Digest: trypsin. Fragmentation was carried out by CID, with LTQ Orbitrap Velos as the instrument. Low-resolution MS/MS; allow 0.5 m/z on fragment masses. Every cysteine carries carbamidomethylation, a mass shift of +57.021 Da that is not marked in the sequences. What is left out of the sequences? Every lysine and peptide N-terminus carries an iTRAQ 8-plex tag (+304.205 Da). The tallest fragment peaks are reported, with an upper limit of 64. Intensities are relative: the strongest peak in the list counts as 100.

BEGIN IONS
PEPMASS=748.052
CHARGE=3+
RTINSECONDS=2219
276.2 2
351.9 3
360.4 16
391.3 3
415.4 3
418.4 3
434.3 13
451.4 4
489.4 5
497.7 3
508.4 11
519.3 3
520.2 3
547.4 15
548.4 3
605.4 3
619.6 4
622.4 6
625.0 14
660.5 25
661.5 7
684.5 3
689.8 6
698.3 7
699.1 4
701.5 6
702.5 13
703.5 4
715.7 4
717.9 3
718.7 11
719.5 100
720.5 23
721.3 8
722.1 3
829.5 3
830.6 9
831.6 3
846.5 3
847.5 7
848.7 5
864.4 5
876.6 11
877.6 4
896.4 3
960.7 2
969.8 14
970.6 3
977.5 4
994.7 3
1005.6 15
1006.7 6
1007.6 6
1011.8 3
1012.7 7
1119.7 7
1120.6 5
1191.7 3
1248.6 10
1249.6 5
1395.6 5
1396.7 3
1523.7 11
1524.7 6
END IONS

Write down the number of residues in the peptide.
14 amino acid residues.

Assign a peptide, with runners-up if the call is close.
EILSEENEM[+15.9949]QPNGK (prob. 0.99)

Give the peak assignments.
360.4 -> y4 2+ | 434.3 -> b1 | 451.4 -> y1 | 508.4 -> y2 | 547.4 -> b2 | 548.4 -> b2 iso1 | 605.4 -> y3-NH3 | 619.6 -> y8 2+ | 622.4 -> y3 | 625.0 -> b8 2+ | 660.5 -> b3 | 661.5 -> b3 iso1 | 701.5 -> y4-H2O | 702.5 -> y4-NH3 | 703.5 -> y4-NH3 iso1 | 719.5 -> y4 | 720.5 -> y4 iso1 | 829.5 -> y5-H2O | 830.6 -> y5-NH3 | 831.6 -> y5-NH3 iso1 | 847.5 -> y5 | 876.6 -> b5 | 877.6 -> b5 iso1 | 994.7 -> y6 | 1005.6 -> b6 | 1006.7 -> b6 iso1 | 1119.7 -> b7 | 1120.6 -> b7 iso1 | 1248.6 -> b8 | 1249.6 -> b8 iso1 | 1395.6 -> b9 | 1396.7 -> b9 iso1 | 1523.7 -> b10 | 1524.7 -> b10 iso1

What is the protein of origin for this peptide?
Long-chain-fatty-acid--CoA ligase 4 (Acsl4, O35547, Rattus norvegicus), residues 100 to 113.